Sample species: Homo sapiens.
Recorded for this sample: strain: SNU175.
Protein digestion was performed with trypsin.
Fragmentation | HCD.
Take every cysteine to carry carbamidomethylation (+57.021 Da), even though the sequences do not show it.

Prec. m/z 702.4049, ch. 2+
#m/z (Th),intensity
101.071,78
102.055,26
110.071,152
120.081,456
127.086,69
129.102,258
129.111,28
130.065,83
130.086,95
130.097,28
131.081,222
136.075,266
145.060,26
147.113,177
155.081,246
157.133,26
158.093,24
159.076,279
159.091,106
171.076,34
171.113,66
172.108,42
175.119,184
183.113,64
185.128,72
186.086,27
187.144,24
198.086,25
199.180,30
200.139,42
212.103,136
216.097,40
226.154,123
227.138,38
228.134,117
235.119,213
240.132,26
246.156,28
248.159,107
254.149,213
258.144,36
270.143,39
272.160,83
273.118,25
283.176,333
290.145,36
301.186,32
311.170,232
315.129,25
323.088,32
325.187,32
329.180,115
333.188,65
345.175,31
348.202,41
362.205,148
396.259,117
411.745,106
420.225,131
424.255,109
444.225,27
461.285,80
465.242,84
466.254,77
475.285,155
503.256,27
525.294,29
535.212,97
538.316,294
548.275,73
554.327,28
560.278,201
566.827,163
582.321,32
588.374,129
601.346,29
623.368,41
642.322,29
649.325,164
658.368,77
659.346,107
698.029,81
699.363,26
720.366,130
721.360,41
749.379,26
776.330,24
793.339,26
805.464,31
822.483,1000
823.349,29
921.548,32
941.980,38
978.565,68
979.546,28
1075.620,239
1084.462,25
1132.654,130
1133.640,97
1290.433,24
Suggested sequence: SALGPGVPHIINTK
Estimated confidence: 0.99
Modifications: none
Molecular formula: C63H106N18O18
Calculated monoisotopic mass: 1402.7932 Da
Intensity explained: 58%
Precursor neutral mass: 1402.795 Da
Fragment ions:
110.071 imm(H)
127.086 int(GP-CO)
129.102 y1-H2O
130.086 y1-NH3
131.081 a2
147.113 y1
155.081 int(GP)
157.133 int(AL-CO)
159.076 b2
171.113 int(LG)
185.128 int(AL)
198.086 int(NT-H2O)
200.139 int(IN-CO)
212.103 int(GPG)
216.097 int(NT)
228.134 int(IN)
235.119 int(PH)
248.159 y2
254.149 b3-H2O
272.160 b3
301.186 a4
311.170 b4-H2O
325.187 int(LGPG)
329.180 b4
345.175 y3-NH3
348.202 int(PHI)
362.205 y3
411.745 y7++
461.285 y8++
465.242 b6-H2O
475.285 y4
538.316 y10++
554.327 a7
566.827 y11++
582.321 b7
588.374 y5
601.346 int(PGVPHI)
623.368 y12++
805.464 y7-NH3
822.483 y7
921.548 y8
978.565 y9
1075.620 y10
1132.654 y11